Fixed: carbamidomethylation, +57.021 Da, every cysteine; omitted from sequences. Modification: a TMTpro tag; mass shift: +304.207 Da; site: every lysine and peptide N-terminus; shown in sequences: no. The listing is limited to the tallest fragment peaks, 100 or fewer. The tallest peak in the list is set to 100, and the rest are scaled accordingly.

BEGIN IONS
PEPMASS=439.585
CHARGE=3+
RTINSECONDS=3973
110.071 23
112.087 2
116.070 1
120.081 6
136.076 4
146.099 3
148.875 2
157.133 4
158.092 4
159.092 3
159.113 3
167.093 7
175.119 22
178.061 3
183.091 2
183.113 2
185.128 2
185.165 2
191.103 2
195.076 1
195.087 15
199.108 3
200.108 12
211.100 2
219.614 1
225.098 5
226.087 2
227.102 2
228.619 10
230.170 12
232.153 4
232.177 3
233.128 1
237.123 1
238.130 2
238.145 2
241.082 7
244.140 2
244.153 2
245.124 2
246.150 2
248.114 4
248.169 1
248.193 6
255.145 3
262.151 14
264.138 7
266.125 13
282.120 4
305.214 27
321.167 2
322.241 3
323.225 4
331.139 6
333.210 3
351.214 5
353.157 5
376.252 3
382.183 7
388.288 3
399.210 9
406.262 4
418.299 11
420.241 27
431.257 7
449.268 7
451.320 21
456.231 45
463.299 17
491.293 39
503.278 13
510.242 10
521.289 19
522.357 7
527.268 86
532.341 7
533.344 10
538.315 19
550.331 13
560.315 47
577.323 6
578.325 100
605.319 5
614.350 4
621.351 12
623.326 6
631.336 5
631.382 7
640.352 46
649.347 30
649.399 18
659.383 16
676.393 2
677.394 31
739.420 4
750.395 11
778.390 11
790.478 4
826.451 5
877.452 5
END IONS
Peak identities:
175.119,y1+ +R
262.151,y2+ +S
399.210,y3+ +H
200.108,y3++
456.231,y4+ +G
228.619,y4++
527.268,y5+ +A
264.138,y5++
640.352,y6+ +L
739.420,y7+ +V
826.451,y8+ +S
491.293,b1+ +W
578.325,b2+ +S
677.394,b3+ +V
790.478,b4+ +L
158.092,y1-NH3+
244.140,y2-H2O+
245.124,y2-NH3+
382.183,y3-NH3+
191.103,y3-H2O++
219.614,y4-H2O++
510.242,y5-NH3+
623.326,y6-NH3+
560.315,b2-H2O+
659.383,b3-H2O+
463.299,a1+
550.331,a2+
649.399,a3+
157.133,internal LA-CO
167.093,internal GH-CO
185.128,internal LA
195.087,internal GH
225.098,internal HS
266.125,internal AGH
282.120,internal GHS
353.157,internal AGHS
110.071,Imm-H
112.087,Imm-R-NH3
159.092,Imm-W
305.214,intact tag
Shortlist:
* WSVLAGHSR	very high
Elemental formula: C53[13C]7H94N16[15N]2O15
Explained intensity: 65%
Bond coverage: 8 of 8
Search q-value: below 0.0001
Protein match: Talin-1 (Tln1, P26039)
Protein positions: 1630-1638
Protein's organism: Mus musculus
Measured neutral mass: 1315.733 Da
Residues whose order the peaks leave open: none

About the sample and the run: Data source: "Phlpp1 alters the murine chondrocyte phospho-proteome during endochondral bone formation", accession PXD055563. Source species: Mus musculus. Sample details: material: chondrocytes; extract: total protein (unenriched); fraction: 05. Enzyme used for proteolysis: trypsin. MS instrument: Orbitrap Fusion Lumos.